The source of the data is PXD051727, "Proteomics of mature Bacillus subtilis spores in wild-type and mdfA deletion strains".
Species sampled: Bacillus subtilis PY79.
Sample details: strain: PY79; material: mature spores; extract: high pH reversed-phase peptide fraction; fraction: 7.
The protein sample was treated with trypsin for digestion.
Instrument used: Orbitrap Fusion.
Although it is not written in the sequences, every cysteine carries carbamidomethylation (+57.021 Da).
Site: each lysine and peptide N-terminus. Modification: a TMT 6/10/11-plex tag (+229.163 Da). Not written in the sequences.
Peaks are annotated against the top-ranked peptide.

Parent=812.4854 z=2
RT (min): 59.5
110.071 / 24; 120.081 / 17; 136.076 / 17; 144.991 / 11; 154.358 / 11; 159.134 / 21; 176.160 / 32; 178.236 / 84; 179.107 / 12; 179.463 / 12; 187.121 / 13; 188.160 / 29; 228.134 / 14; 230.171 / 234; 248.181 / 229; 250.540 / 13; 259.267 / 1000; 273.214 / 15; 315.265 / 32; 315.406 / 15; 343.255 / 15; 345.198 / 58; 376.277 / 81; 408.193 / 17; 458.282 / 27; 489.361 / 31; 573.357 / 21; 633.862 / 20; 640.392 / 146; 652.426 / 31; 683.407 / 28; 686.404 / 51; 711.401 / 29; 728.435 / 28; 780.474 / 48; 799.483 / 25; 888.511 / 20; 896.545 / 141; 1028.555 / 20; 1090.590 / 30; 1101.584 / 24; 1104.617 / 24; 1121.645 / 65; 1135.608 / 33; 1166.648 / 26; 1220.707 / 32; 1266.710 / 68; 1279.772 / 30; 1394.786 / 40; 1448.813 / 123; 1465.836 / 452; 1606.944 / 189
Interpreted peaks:
376.277	y(1)
489.361	y(2)
652.426	y(3)
896.545	y(5)
1279.772	y(8)
640.392	y(8)²⁺
345.198	b(1)
458.282	b(2)
1135.608	b(7)
711.401	b(4)-NH3
120.081	Imm-F
136.076	Imm-Y
230.171	intact tag
Match: DLNRPFYLK (confidence 99%)
Formula: C71[13C]8H124N16[15N]2O18 | Monoisotopic mass: 1622.9550 Da | Mass error: +0.8 ppm | Matched intensity: 23% | Bonds covered: 6 of 8 | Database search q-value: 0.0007 | From protein: Aspartate-proton symporter (yveA, O07002) | Position in protein: 392-400 | Species: Bacillus subtilis | Measured neutral mass: 1622.956 Da | Residues whose order the peaks leave open: N3-R4, P5-F6